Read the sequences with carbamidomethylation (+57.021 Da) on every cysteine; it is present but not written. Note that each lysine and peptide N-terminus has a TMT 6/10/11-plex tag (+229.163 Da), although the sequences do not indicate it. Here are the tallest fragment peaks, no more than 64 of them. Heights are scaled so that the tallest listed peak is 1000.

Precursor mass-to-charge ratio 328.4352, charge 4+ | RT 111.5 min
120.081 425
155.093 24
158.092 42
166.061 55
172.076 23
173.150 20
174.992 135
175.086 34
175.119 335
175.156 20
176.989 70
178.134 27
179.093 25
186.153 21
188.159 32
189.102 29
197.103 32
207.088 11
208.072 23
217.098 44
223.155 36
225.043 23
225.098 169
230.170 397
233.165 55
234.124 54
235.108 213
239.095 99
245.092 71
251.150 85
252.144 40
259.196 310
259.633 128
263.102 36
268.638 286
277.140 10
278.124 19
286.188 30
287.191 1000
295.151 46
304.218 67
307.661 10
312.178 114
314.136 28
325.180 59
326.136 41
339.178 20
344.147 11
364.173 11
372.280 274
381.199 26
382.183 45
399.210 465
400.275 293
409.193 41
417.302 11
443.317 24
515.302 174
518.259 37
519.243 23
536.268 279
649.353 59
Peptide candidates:
1. GLDFLHSHR [99%]
Mods: only the fixed ones; Elemental formula: C56[13C]4H92N17[15N]O15; Precursor error: +1.7 ppm; Explained intensity: 81%; Backbone bonds with an ion: 8 of 8; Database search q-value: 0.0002; Protein: Cyclin-dependent kinase 6 (CDK6, Q00534); Location: 132-140; Organism: Homo sapiens; Observed mass: 1309.712 Da; Residues whose order the peaks leave open: none
Ions assigned:
175.119 → y1
312.178 → y2
399.210 → y3
536.268 → y4
268.638 → y4^2
649.353 → y5
325.180 → y5^2
287.191 → b1
400.275 → b2
515.302 → b3
158.092 → y1-NH3
295.151 → y2-NH3
381.199 → y3-H2O
382.183 → y3-NH3
518.259 → y4-H2O
519.243 → y4-NH3
259.633 → y4-H2O^2
259.196 → a1
372.280 → a2
197.103 → internal HS-CO
207.088 → internal HS-H2O
223.155 → internal LH-CO
225.098 → internal HS
235.108 → internal DF-CO
251.150 → internal LH
263.102 → internal DF
120.081 → imm(F)
230.170 → intact tag

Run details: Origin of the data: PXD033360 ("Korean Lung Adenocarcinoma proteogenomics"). The sample is from Homo sapiens. The sample: material: lung tissue; clinical group: never-smoker lung adenocarcinoma without EGFR or ALK alteration; extract: tryptic peptides, high-pH reversed-phase fraction, global proteome; fraction: 10. Protein cleavage by trypsin. Data were collected with HCD fragmentation on Q Exactive.